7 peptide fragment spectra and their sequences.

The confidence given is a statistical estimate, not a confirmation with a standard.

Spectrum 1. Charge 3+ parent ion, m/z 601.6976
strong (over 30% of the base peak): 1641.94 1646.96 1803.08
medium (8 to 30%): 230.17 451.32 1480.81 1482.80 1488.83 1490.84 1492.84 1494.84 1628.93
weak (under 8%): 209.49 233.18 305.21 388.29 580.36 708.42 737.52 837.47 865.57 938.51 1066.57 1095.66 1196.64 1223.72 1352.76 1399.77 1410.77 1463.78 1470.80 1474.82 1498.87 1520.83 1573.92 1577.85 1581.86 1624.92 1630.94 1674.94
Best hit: [TMTpro]-K[TMTpro]QTEQEK[TMTpro]
Match confidence: fairly high, 90%
Close rivals: -
Mods: a TMTpro tag on the N-terminus, a TMTpro tag on K1 and a TMTpro tag on K7 | Elemental formula: C60[13C]21H138N14[15N]6O24 | Mass error: -0.5 ppm | Taxon: Python bivittatus | Observed mass: 1802.071 Da
Fragment assignments:
305.21	tag ion
451.32	y1
580.36	y2
708.42	y3
737.52	b1
837.47	y4
865.57	b2
938.51	y5
1066.57	y6
1095.66	b4
1223.72	b5
1352.76	b6
1803.08	prec

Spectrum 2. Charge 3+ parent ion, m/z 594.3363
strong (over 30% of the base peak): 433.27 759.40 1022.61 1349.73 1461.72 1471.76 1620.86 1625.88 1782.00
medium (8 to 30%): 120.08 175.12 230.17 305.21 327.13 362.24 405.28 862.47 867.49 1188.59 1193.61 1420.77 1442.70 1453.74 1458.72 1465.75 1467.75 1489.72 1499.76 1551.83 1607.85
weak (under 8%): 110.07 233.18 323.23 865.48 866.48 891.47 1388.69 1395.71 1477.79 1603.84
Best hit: [TMTpro]-GAPGGDFGPNK[TMTpro]R
Match confidence: fairly high, 90%
Close rivals: -
Mods: a TMTpro tag on the N-terminus and a TMTpro tag on K11 | Elemental formula: C66[13C]14H127N19[15N]4O22 | Mass error: -0.4 ppm | Taxon: Python bivittatus | Observed mass: 1779.987 Da
Fragment assignments:
120.08	immonium F
175.12	y1
305.21	tag ion
327.13	int(PGGD)
362.24	b1
405.28	a2
433.27	b2
759.40	b6
1022.61	y6

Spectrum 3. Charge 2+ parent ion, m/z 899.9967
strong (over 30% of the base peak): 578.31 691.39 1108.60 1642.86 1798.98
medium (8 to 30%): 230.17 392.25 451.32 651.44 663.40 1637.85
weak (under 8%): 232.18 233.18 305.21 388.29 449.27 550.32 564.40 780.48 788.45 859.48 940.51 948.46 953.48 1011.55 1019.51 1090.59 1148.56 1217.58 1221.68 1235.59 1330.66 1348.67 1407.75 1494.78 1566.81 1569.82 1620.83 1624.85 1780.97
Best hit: [TMTpro]-SGELPAC[Carbamidomethyl]ESLK[TMTpro]
Match confidence: high, 99%
Close rivals: -
Mods: a TMTpro tag on the N-terminus, carbamidomethylation on C7 and a TMTpro tag on K11 | Elemental formula: C65[13C]14H133N15[15N]4O25S | Mass error: -0.2 ppm | Taxon: Python bivittatus | Observed mass: 1797.979 Da
Fragment assignments:
305.21	tag ion
392.25	b1
449.27	b2
451.32	y1
550.32	a3
564.40	y2
578.31	b3
651.44	y3
663.40	a4
691.39	b4
780.48	y4
788.45	b5
859.48	b6
940.51	y5
1011.55	y6
1019.51	b7
1090.59	y7-H2O
1108.60	y7
1148.56	b8
1217.58	b9-H2O
1221.68	y8
1235.59	b9
1330.66	b10-H2O
1348.67	b10
1407.75	y10
1798.98	prec

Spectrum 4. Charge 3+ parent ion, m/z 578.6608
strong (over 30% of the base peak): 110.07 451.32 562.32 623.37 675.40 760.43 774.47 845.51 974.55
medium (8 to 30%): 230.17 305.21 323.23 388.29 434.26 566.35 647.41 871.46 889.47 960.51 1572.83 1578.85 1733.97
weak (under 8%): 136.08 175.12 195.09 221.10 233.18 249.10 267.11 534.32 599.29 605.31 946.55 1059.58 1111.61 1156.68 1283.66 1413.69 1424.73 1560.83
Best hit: [TMTpro]-EQIVAEHGDK[TMTpro]
Match confidence: high, 99%
Close rivals: -
Mods: a TMTpro tag on the N-terminus and a TMTpro tag on K10 | Elemental formula: C63[13C]14H126N16[15N]4O24 | Mass error: +0.0 ppm | Taxon: Python bivittatus | Observed mass: 1732.961 Da
Fragment assignments:
110.07	immonium H
195.09	int(HG)
249.10	int(EH-H2O)
267.11	int(EH)
305.21	tag ion
434.26	b1
451.32	y1
534.32	a2
562.32	b2
566.35	y2
623.37	y3
647.41	a3
675.40	b3
760.43	y4
774.47	b4
845.51	b5
871.46	y5-H2O
889.47	y5
946.55	a6
960.51	y6
974.55	b6
1059.58	y7
1111.61	b7
1283.66	b9
1733.97	prec

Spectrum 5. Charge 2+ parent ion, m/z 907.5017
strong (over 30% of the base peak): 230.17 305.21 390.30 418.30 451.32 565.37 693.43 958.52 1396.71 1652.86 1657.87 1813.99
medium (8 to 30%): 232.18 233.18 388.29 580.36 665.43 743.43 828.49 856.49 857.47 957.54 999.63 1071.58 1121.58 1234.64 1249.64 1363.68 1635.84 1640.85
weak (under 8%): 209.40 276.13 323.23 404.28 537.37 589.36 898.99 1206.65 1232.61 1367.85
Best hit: [TMTpro]-IFQYTNYEK[TMTpro]
Match confidence: high, 99%
Close rivals: -
Mods: a TMTpro tag on the N-terminus and a TMTpro tag on K9 | Elemental formula: C73[13C]14H130N14[15N]4O23 | Mass error: -1.0 ppm | Taxon: Python bivittatus | Observed mass: 1812.989 Da
Fragment assignments:
276.13	int(FQ)
305.21	tag ion
390.30	a1
418.30	b1
451.32	y1
537.37	a2
565.37	b2
580.36	y2
665.43	a3
693.43	b3
743.43	y3
828.49	a4
856.49	b4
857.47	y4
898.99	prec-NH3 2+
957.54	b5
958.52	y5
1071.58	b6
1121.58	y6
1206.65	a7
1232.61	y7-NH3
1234.64	b7
1249.64	y7
1363.68	b8
1396.71	y8
1813.99	prec

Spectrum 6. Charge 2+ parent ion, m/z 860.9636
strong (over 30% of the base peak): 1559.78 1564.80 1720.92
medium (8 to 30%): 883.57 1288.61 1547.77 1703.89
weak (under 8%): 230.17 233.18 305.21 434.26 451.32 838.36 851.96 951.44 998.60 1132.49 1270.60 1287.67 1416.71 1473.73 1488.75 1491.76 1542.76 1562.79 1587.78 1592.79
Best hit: [TMTpro]-EC[Carbamidomethyl]EDIYRK[TMTpro]
Match confidence: fairly high, 90%
Close rivals: -
Mods: a TMTpro tag on the N-terminus, carbamidomethylation on C2 and a TMTpro tag on K8 | Elemental formula: C62[13C]14H123N15[15N]4O23S | Mass error: +0.9 ppm | Taxon: Python bivittatus | Observed mass: 1719.913 Da
Fragment assignments:
305.21	tag ion
434.26	b1
451.32	y1
838.36	b4
851.96	prec-H2O 2+
883.57	y4
951.44	b5
998.60	y5
1270.60	b7
1287.67	y7
1720.92	prec

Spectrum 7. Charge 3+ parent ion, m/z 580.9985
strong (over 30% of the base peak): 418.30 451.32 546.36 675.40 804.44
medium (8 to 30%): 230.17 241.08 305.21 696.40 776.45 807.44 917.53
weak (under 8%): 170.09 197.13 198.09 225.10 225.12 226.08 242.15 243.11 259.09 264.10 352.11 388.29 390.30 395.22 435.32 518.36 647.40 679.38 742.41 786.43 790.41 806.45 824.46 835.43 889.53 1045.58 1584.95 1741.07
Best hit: [TMTpro]-LQEEIQNMK[TMTpro]
Match confidence: high, 99%
Close rivals: -
Mods: a TMTpro tag on the N-terminus and a TMTpro tag on K9 | Elemental formula: C63[13C]14H131N15[15N]4O23S | Mass error: -0.0 ppm | Taxon: Python bivittatus | Observed mass: 1739.974 Da
Fragment assignments:
241.08	int(EE-H2O)
242.15	int(IQ)
243.11	int(QN)
259.09	int(EE)
305.21	tag ion
390.30	a1
418.30	b1
451.32	y1
518.36	a2
546.36	b2
647.40	a3
675.40	b3
679.38	y3-NH3
696.40	y3
776.45	a4
786.43	b4-H2O
804.44	b4
806.45	y4-H2O
807.44	y4-NH3
824.46	y4
889.53	a5
917.53	b5
1045.58	b6

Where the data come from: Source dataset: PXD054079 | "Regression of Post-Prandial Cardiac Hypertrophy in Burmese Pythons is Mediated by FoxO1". The biological material was derived from Python bivittatus. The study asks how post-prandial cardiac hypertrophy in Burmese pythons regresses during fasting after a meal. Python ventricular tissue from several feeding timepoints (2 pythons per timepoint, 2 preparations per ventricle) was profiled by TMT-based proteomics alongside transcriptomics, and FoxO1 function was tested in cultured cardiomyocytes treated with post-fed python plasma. Cleaved with trypsin. MS used: Q Exactive HF-X. Where isotope peaks gave a fragment's charge, it was converted to its singly charged m/z.